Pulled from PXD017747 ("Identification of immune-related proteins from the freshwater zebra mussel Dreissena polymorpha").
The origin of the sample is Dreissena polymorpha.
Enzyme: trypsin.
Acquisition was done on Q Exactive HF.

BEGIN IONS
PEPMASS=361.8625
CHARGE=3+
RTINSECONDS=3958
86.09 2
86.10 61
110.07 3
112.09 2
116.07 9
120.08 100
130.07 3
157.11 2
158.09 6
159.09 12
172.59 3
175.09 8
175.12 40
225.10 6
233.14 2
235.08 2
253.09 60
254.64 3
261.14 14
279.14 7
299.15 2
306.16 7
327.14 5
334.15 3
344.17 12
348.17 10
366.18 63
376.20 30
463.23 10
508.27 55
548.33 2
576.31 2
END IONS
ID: DHIPLFWR 98%
Modifications: none
Precursor error: -0.4 ppm
Bond coverage: 5 of 7
Protein: Maltase (DPMN_083432, A0A9D3Y8W0)
Position in protein: 2682-2689
Taxon: Dreissena polymorpha
Measured neutral mass: 1082.566 Da
Stretches of unproven order: D1-H2, F6-W7
Annotation:
| m/z | ion |
|---|---|
| 175.12 | y1 |
| 508.27 | y3 |
| 254.64 | y3(2+) |
| 253.09 | b2 |
| 366.18 | b3 |
| 463.23 | b4 |
| 576.31 | b5 |
| 157.11 | y1-18 |
| 158.09 | y1-17 |
| 344.17 | y2-17 |
| 172.59 | y2-17(2+) |
| 235.08 | b2-18 |
| 348.17 | b3-18 |
| 225.10 | a2 |
| 306.16 | int. FW-28 |
| 334.15 | int. FW |
| 86.10 | immonium L/I |
| 110.07 | immonium H |
| 112.09 | immonium R-17 |
| 120.08 | immonium F |
| 159.09 | immonium W |